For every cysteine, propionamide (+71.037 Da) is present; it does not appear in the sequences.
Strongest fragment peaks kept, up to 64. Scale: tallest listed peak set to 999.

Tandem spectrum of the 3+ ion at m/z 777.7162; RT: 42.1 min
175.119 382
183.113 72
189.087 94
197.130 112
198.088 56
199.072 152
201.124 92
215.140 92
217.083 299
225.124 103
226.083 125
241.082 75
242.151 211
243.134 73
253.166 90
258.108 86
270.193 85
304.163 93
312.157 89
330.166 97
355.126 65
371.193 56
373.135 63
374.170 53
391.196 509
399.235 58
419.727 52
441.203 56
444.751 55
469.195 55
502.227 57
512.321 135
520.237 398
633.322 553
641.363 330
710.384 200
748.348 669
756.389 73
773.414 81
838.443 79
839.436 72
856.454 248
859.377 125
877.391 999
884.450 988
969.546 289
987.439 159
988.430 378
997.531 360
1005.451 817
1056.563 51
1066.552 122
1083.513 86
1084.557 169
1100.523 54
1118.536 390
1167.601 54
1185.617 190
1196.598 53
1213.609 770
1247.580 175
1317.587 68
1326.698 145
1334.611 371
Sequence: IRELES(+27.99)QISELQEDLESER, likely, 75%; alternatively anything else, unlikely, 25%
Observed mass: 2330.127 Da
Fragment annotation: 175.119 = y1+, 304.163 = y2+, 391.196 = y3+, 520.237 = y4+, 633.322 = y5+, 748.348 = y6+, 877.391 = y7+, 1005.451 = y8+, 1118.536 = y9+, 1247.580 = y10+, 1334.611 = y11+, 270.193 = b2+, 399.235 = b3+, 512.321 = b4+, 641.363 = b5+, 756.389 = b6+, 884.450 = b7+, 997.531 = b8+, 1084.557 = b9+, 1213.609 = b10+, 1326.698 = b11+, 374.170 = y3-NH3+, 502.227 = y4-H2O+, 859.377 = y7-H2O+, 987.439 = y8-H2O+, 988.430 = y8-NH3+, 1100.523 = y9-H2O+, 1317.587 = y11-NH3+, 253.166 = b2-NH3+, 1066.552 = b9-H2O+, 856.454 = a7+, 1185.617 = a10+, 183.113 = internal IS-H2O, 189.087 = internal SE-CO, 199.072 = internal SE-H2O, 201.124 = internal IS, 215.140 = internal EL-CO, 217.083 = internal SE, 225.124 = internal EL-H2O, 242.151 = internal QI, 243.134 = internal EL, 258.108 = internal QE, 312.157 = internal ISE-H2O, 330.166 = internal ISE, 355.126 = internal ES(+27.99)Q-H2O, 371.193 = internal ELQ, 373.135 = internal ES(+27.99)Q

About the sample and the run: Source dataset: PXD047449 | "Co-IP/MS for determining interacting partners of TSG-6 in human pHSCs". Material from Homo sapiens was analysed. Experimental condition: material: primary hepatic stellate cells; treatment: vehicle (PBS); time: 1 h; extract: anti-His tag co-immunoprecipitation. The proteins had been digested by trypsin. The peptide ions were fragmented by HCD; the mass spectrometer was Orbitrap Fusion.